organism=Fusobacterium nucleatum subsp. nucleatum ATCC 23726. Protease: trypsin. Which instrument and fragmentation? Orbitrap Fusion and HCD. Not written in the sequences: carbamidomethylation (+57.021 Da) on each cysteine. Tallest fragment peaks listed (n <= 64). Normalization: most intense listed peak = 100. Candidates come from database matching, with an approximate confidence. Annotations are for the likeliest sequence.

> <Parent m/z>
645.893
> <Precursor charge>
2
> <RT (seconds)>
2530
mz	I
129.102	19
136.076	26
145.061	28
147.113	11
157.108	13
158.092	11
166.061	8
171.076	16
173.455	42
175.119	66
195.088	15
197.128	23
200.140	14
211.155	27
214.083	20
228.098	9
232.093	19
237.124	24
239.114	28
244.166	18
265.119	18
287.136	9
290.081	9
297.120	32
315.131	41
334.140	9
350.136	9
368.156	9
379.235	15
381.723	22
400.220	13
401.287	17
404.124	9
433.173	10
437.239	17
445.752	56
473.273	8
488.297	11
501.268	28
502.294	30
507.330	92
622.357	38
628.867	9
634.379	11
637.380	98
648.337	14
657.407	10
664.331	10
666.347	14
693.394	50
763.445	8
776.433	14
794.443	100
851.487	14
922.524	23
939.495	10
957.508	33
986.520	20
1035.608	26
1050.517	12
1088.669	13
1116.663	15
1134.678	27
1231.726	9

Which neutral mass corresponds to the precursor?
(m/z − 1.00728) × 2 = 1289.771 Da.

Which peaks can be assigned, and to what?
175.119 y1
401.287 y3
657.407 y5
851.487 y7
922.524 y8
1035.608 y9
1134.678 y10
634.379 b6
381.723 b7 2+
445.752 b8 2+
502.294 b9 2+
1116.663 b10
157.108 y1-H2O
158.092 y1-NH3
437.239 b8-NH3 2+
1088.669 a10
637.380 precursor-NH3 2+

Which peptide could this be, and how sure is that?
RVIAGHQQLLR
Estimated confidence: high

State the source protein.
Bifunctional protein RfaE, domain I (rfaE, D5RFR1), residues 109 to 119.

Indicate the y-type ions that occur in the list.
y1, y3, y5, y7, y8, y9 and y10.

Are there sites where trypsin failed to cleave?
1, on the C-terminal side of R1.

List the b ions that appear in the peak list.
b6, b7, b8, b9 and b10.